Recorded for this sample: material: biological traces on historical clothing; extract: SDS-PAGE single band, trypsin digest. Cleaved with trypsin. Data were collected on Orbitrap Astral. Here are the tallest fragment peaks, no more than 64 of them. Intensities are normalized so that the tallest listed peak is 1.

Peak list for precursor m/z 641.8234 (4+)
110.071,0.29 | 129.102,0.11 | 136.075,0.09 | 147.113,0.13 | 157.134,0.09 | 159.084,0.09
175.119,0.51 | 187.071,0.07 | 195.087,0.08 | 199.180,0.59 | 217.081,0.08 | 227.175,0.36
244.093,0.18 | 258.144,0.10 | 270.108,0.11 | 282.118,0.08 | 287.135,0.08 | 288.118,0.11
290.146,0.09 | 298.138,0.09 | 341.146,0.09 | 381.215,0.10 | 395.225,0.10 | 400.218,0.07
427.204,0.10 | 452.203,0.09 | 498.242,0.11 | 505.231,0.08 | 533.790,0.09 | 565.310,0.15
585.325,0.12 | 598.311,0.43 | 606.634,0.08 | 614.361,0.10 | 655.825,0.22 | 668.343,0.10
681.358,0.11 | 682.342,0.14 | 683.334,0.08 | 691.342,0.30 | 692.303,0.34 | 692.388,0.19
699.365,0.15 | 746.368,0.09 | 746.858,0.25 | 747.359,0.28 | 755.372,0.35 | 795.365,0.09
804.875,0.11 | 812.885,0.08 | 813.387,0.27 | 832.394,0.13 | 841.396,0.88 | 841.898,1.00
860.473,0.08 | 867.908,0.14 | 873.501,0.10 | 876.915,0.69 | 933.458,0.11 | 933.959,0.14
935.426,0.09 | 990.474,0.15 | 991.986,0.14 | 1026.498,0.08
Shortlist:
1) LLADTANLAGDQADELREQIHDR: low
2) LLADTANLAGDQADELREQLHDR: low
Precursor neutral mass: 2563.264 Da
Labelled peaks for the first candidate: H immonium 110.07 | y1 175.12 | AD internal 187.07 | a2 199.18 | DT internal 217.08 | b2 227.18 | DQ internal 244.09 | ADT-18 internal 270.11 | TAN internal 287.14 | ADT internal 288.12 | y2 290.15 | b4-18 395.23 | TANL internal 400.22 | y3 427.20 | y8^2+ 533.79 | b6 585.33 | y9^2+ 598.31 | y10^2+ 655.83 | y5 668.34 | b7-18 681.36 | b7-17 682.34 | y11^2+ 691.34 | b7 699.37 | y12-18^2+ 746.37 | y12-17^2+ 746.86 | y12-17^2+ M+1 747.36 | y12^2+ 755.37 | y13^2+ 812.89 | y14-18^2+ 832.39 | y14^2+ 841.40 | y14^2+ M+1 841.90 | y15-18^2+ 867.91 | y15^2+ 876.92 | y16^2+ 933.46 | y16^2+ M+1 933.96 | y17^2+ 990.47